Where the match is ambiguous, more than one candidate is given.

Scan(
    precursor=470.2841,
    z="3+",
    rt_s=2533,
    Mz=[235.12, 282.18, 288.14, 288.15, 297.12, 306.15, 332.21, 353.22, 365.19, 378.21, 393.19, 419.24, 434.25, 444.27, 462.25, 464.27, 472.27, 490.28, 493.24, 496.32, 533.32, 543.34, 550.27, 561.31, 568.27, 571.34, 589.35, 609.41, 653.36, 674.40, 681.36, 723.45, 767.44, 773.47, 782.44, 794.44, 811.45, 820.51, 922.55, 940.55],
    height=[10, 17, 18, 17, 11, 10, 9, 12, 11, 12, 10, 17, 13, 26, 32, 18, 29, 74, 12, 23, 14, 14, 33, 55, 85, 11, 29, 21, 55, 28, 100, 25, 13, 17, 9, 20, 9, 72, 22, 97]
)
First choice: HPAIAVPNIHVIK
Estimated confidence: 0.99
PTMs: none | Calculated monoisotopic mass: 1407.8351 Da | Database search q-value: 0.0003
Peaks accounted for:
235.12	b2
282.18	int. PAI
288.15	b3-H2O
306.15	b3
353.22	int. PAIA
365.19	int. NIH
419.24	b4
462.25	int. PNIH
464.27	int. NIHV
472.27	b5-H2O
490.28	b5
496.32	y4
561.31	int. PNIHV
571.34	b6-H2O
589.35	b6
609.41	y5
674.40	int. PNIHVI
723.45	y6
782.44	b8-H2O
820.51	y7

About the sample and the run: The sample analysed here came from Adineta vaga. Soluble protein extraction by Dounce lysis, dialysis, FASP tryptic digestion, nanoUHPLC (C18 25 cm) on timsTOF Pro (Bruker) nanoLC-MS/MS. Experimental condition: material: whole animal soluble protein extract. Proteolysis: trypsin. Acquired on timsTOF Pro.